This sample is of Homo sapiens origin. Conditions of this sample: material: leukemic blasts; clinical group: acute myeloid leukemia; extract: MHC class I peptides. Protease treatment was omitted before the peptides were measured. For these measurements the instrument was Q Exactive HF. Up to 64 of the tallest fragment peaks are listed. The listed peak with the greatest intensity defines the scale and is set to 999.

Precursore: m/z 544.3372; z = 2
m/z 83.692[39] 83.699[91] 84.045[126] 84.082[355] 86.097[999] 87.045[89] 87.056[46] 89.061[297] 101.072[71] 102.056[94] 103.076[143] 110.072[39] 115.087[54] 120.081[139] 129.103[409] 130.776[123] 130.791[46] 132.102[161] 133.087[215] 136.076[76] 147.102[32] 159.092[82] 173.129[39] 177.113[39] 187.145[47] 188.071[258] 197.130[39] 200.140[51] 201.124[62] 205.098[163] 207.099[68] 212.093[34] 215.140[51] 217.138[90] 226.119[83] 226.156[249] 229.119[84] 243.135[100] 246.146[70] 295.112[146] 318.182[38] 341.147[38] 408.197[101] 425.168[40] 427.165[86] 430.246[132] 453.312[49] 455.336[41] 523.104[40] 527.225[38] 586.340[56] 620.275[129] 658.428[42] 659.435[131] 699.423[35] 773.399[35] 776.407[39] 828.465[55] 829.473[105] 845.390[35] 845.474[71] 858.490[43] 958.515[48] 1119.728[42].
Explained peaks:
m/z 205.098: y1 +W
m/z 430.246: y3 +PK
m/z 200.140: b2 +KA
m/z 658.428: b6
m/z 318.182: int AVF
m/z 84.082: imm(K-17)
m/z 86.097: imm(L/I)
m/z 120.081: imm(F)
m/z 159.092: imm(W)
ID: KAVFLVPKW
Conf.: strong, 85%
Could also be: other (very weak, 15%)
Modifications: none
Mass error: +0.8 ppm
Bonds covered: 3 of 8
Protein match: Rab3 GTPase-activating protein non-catalytic subunit (RAB3GAP2, Q9H2M9)
Organism: Homo sapiens
Precursor neutral mass: 1086.660 Da